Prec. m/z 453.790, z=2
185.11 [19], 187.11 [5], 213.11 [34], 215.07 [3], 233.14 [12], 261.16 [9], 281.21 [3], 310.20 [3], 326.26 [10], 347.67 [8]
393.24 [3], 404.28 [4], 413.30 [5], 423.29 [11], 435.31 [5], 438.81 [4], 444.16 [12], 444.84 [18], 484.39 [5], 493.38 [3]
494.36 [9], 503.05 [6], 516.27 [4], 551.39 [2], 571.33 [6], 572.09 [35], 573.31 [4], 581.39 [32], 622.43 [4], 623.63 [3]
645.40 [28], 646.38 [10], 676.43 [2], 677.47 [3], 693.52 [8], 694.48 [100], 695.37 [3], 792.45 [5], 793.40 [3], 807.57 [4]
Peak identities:
310.20  y(2) +ER[Label:13C(6)]
423.29  y(3) +L
494.36  y(4) +A
581.39  y(5) +S
694.48  y(6) +L
807.57  y(7) +L
404.28  y(7)^2
213.11  b(2) +VL
326.26  b(3) +L
413.30  b(4) +S
484.39  b(5) +A
676.43  y(6)-H2O
677.47  y(6)-NH3
185.11  a(2)
444.84  precursor-H2O^2
695.37  y(6)+i
Peptide: VLLSALER[Label:13C(6)]
Assignment confidence: 99%
PTMs: a heavy SILAC label on R8; Elemental formula: C34[13C]6H73N11O12; Matched intensity: 59%; Bonds covered: 6 of 7; Protein's organism: Homo sapiens; Measured neutral mass: 905.565 Da

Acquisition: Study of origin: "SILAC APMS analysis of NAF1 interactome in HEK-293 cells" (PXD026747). Sample organism: Homo sapiens. Experimental condition: strain: Flp-In T-REx 293; material: cells; time: 3 h induction. Proteins were cut into peptides with trypsin. What were the spectra measured on? LTQ Orbitrap Elite. Fragment m/z values are accurate only to about 0.5.